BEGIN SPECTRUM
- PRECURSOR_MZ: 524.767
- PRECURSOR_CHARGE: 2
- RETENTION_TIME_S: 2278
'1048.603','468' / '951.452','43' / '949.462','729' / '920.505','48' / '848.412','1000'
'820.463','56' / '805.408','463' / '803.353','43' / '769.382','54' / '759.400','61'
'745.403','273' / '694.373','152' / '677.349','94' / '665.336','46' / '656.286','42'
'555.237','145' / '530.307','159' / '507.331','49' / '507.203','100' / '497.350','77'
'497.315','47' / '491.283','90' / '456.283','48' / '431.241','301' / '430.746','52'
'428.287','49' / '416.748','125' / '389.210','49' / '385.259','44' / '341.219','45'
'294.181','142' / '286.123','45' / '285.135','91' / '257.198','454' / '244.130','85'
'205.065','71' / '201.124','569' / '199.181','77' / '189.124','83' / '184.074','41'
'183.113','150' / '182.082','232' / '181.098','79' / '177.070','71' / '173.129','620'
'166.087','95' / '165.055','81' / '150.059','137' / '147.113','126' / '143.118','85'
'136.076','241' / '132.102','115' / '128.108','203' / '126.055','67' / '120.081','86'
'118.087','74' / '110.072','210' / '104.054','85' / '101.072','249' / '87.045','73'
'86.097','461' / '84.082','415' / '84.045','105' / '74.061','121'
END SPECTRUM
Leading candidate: VTCSQVHFK (confident)
Mods: none; Formula: C46H73N13O13S; Theoretical neutral mass: 1047.5172 Da; Intensity explained: 51%; Bond coverage: 7 of 8; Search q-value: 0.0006; Protein: Protein zwilch homolog (ZWILCH, Q9H900); Residues: 583-591; Species: Homo sapiens; Stretches of unproven order: S4-Q5
Labelled peaks: 74.061 = imm. T, 84.045 = imm. Q-17, 84.082 = imm. K-17, 101.072 = imm. Q, 110.072 = imm. H, 120.081 = imm. F, 147.113 = y_1, 173.129 = a_2, 177.070 = TC-28 internal, 183.113 = b_2-18, 201.124 = b_2, 205.065 = TC internal, 285.135 = HF internal, 286.123 = b_3-18, 294.181 = y_2, 431.241 = y_3, 530.307 = y_4, 745.403 = y_6, 848.412 = y_7, 949.462 = y_8

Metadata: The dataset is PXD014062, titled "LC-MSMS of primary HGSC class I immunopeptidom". Sample source (organism): Homo sapiens. Recorded for this sample: material: ovarian tumor tissue; clinical group: high-grade serous ovarian carcinoma; extract: MHC class I immunoprecipitated peptides (W6/32). Measurement was carried out with no protease digestion. Instrument = Q Exactive HF.